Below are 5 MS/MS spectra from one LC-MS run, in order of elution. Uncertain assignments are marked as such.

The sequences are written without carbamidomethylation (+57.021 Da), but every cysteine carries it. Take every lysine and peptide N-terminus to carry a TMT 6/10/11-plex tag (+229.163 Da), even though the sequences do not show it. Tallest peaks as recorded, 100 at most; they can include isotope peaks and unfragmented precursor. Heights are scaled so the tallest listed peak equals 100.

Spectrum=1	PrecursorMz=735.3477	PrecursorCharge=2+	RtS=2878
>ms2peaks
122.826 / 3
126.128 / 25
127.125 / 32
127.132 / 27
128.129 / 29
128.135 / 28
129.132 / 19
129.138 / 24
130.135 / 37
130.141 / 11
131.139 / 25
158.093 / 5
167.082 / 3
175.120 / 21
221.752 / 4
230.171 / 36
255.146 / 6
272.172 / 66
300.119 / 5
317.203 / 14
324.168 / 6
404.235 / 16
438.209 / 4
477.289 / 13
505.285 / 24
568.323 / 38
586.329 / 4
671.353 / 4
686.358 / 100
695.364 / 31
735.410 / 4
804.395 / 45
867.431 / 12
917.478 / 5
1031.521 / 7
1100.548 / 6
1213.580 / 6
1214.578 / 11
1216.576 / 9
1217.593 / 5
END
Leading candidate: SSTPSDINS[Phospho]PR (99%)
PTMs: phosphorylation on S9
Formula: C54[13C]4H98N16[15N]O25P
Intensity explained: 88%
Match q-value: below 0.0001
Organism: Mus musculus
Ion assignments: 126.128 [tag reporter] | 127.125 [tag reporter] | 127.132 [tag reporter] | 128.129 [tag reporter] | 128.135 [tag reporter] | 129.132 [tag reporter] | 129.138 [tag reporter] | 130.135 [tag reporter] | 130.141 [tag reporter] | 131.139 [tag reporter] | 158.093 [y1-NH3] | 175.120 [y1] | 230.171 [tag ion] | 255.146 [y2-NH3] | 272.172 [y2] | 300.119 [internal PSD] | 317.203 [b1] | 404.235 [b2] | 477.289 [a3] | 505.285 [b3] | 568.323 [y5-H3PO4] | 671.353 [b5-H2O] | 686.358 [prec-H3PO4^2] | 804.395 [b6] | 867.431 [y8-H3PO4] | 917.478 [b7] | 1031.521 [b8] | 1100.548 [b9-H3PO4]

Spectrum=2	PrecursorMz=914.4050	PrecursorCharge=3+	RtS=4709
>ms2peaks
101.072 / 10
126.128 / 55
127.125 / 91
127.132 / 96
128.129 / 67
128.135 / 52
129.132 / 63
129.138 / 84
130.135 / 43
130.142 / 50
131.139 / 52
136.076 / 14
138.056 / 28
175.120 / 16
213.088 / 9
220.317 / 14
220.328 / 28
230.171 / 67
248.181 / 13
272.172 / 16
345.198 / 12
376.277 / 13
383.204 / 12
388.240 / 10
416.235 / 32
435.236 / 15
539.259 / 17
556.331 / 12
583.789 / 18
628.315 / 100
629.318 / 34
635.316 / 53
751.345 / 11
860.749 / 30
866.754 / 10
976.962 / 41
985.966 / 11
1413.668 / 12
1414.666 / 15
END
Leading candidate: GEPDPERSS[Phospho]PPM[Oxidation]LSADDAEYPR (70%); or GEPDPERS[Phospho]SPPM[Oxidation]LSADDAEYPR (15%)
The site of the modification is ambiguous.
Organism: Mus musculus
Ion assignments (first sequence): 126.128 [tag reporter] | 127.125 [tag reporter] | 127.132 [tag reporter] | 128.129 [tag reporter] | 128.135 [tag reporter] | 129.132 [tag reporter] | 129.138 [tag reporter] | 130.135 [tag reporter] | 130.142 [tag reporter] | 131.139 [tag reporter] | 136.076 [immonium Y] | 175.120 [y1] | 213.088 [internal PD] | 230.171 [tag ion] | 272.172 [y2] | 383.204 [internal PER] | 388.240 [a2] | 416.235 [b2] | 435.236 [y3] | 583.789 [b9-H3PO4^2] | 628.315 [b4] | 629.318 [b4+i] | 635.316 [y5] | 1413.668 [y13-CH4SO] | 1414.666 [y13-CH4SO+i]

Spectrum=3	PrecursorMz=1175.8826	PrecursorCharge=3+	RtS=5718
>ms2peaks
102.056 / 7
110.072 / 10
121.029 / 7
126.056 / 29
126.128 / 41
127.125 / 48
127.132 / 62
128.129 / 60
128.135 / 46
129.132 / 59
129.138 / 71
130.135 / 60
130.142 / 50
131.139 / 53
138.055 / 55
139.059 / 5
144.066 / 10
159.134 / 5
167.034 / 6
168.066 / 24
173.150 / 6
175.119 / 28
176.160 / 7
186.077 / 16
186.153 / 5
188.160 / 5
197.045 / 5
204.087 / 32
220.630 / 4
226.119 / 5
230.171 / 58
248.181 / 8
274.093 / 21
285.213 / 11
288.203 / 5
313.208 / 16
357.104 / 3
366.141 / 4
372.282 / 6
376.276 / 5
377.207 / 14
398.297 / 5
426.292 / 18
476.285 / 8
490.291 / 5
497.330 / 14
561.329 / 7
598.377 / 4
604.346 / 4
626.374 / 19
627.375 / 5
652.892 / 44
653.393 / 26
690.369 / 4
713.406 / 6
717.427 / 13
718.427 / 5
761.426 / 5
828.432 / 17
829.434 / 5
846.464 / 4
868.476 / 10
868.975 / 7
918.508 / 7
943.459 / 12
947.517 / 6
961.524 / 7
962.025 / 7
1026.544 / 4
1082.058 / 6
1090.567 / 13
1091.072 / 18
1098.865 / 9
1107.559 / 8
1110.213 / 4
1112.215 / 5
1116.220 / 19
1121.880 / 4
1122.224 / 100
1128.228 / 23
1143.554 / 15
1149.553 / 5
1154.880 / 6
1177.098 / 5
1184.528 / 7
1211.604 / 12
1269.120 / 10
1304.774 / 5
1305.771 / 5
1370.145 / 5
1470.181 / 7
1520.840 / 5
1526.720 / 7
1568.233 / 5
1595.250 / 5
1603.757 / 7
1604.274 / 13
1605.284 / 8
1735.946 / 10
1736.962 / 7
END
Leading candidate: M[Oxidation]LAES[Phospho]DDSGDEESVSQTDKTELQSTLR (65%); or M[Oxidation]LAESDDS[Phospho]GDEESVSQTDKTELQSTLR (30%)
The site of the modification is ambiguous.
Organism: Mus musculus
Ion assignments (first sequence): 102.056 [immonium E] | 126.128 [tag reporter] | 127.125 [tag reporter] | 127.132 [tag reporter] | 128.129 [tag reporter] | 128.135 [tag reporter] | 129.132 [tag reporter] | 129.138 [tag reporter] | 130.135 [tag reporter] | 130.142 [tag reporter] | 131.139 [tag reporter] | 175.119 [y1] | 230.171 [tag ion] | 288.203 [y2] | 377.207 [b1] | 426.292 [b2-CH4SO] | 476.285 [y4] | 490.291 [b2] | 497.330 [b3-CH4SO] | 561.329 [b3] | 604.346 [y5] | 626.374 [b4-CH4SO] | 627.375 [b4-CH4SO+i] | 652.892 [y9^2] | 653.393 [y9^2+i] | 690.369 [b4] | 717.427 [y6] | 718.427 [y6+i] | 846.464 [y7] | 868.476 [y13^2] | 868.975 [y13^2+i] | 947.517 [y8] | 961.524 [y15^2] | 962.025 [y15^2+i] | 1082.058 [y17-NH3^2] | 1090.567 [y17^2] | 1091.072 [y17^2+i] | 1211.604 [y20-NH3^2] | 1269.120 [y21-NH3^2] | 1304.774 [y9] | 1305.771 [y9+i] | 1520.840 [y11] | 1735.946 [y13] | 1736.962 [y13+i]

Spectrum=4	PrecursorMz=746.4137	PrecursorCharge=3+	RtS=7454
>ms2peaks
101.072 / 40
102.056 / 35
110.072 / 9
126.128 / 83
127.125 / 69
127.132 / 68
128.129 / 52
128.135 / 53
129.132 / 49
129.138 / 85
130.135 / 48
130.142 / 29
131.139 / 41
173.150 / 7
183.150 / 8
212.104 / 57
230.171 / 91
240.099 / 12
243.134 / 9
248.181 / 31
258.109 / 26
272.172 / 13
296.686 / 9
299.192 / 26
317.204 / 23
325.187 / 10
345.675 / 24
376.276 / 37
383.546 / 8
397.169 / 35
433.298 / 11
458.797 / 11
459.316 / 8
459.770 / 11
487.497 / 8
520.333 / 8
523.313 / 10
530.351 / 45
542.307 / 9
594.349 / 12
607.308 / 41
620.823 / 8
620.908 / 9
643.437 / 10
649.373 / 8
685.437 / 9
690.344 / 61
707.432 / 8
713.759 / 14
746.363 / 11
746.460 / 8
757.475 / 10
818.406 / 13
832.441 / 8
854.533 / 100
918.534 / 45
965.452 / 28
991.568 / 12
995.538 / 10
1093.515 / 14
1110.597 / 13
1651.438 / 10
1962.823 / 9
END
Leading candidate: S[Phospho]PLTQEQLIPNLAM[Oxidation]K (90%)
PTMs: phosphorylation on S1 and oxidation on M14
Formula: C90[13C]8H168N21[15N]2O31PS
Intensity explained: 75%
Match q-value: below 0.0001
Organism: Mus musculus
Ion assignments: 101.072 [immonium Q] | 102.056 [immonium E] | 126.128 [tag reporter] | 127.125 [tag reporter] | 127.132 [tag reporter] | 128.129 [tag reporter] | 128.135 [tag reporter] | 129.132 [tag reporter] | 129.138 [tag reporter] | 130.135 [tag reporter] | 130.142 [tag reporter] | 131.139 [tag reporter] | 230.171 [tag ion] | 325.187 [internal IPN] | 376.276 [y1] | 397.169 [b1] | 459.316 [y2-CH4SO] | 459.770 [y6^2] | 523.313 [y2] | 530.351 [y3-CH4SO] | 594.349 [y3] | 607.308 [b3] | 643.437 [y4-CH4SO] | 690.344 [b4-H2O] | 707.432 [y4] | 757.475 [y5-CH4SO] | 818.406 [b5-H2O] | 854.533 [y6-CH4SO] | 918.534 [y6] | 965.452 [b6] | 995.538 [b7-H3PO4] | 1093.515 [b7]

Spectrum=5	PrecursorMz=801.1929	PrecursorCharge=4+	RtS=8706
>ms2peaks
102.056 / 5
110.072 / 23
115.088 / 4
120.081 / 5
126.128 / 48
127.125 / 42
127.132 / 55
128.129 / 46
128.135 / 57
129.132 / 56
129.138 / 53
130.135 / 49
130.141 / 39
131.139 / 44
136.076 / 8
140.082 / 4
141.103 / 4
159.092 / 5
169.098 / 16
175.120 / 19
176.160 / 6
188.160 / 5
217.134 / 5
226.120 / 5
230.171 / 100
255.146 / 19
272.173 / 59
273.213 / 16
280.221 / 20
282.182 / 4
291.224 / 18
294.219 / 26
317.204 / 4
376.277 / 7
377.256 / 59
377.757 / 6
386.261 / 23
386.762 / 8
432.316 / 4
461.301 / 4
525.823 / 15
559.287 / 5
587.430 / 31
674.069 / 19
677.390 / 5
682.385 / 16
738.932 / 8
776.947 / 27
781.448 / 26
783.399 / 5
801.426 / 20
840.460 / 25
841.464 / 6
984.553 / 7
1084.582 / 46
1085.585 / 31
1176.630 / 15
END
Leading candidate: KPS[Phospho]PAESPELWKPFPAIASEPR (98%)
PTMs: phosphorylation on S3
Formula: C137[13C]12H233N31[15N]3O41P
Intensity explained: 78%
Organism: Mus musculus
Ion assignments: 102.056 [immonium E] | 120.081 [immonium F] | 126.128 [tag reporter] | 127.125 [tag reporter] | 127.132 [tag reporter] | 128.129 [tag reporter] | 128.135 [tag reporter] | 129.132 [tag reporter] | 129.138 [tag reporter] | 130.135 [tag reporter] | 130.141 [tag reporter] | 131.139 [tag reporter] | 141.103 [internal PA-CO] | 159.092 [immonium W] | 169.098 [internal PA] | 175.120 [y1] | 230.171 [tag ion] | 255.146 [y2-NH3] | 272.173 [y2] | 282.182 [internal PAI] | 294.219 [b1^2] | 377.256 [b3-H3PO4^2] | 377.757 [b3-H3PO4^2+i] | 461.301 [b5-H3PO4^2] | 525.823 [b6-H3PO4^2] | 559.287 [y5] | 587.430 [b1] | 682.385 [b9-H3PO4^2] | 738.932 [b10-H3PO4^2] | 840.460 [y8] | 841.464 [y8+i] | 1084.582 [y10] | 1085.585 [y10+i]

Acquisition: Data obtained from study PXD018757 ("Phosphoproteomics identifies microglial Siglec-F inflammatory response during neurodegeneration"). The analysed material came from Mus musculus. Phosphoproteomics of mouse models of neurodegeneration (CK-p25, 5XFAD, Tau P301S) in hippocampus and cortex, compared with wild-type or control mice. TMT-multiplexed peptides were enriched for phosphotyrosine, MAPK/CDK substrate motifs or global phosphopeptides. Conditions of this sample: method: TMT labelled, phosphopeptide enrichment, LC-MS/MS. Protease used: trypsin. How were the ions fragmented? By HCD.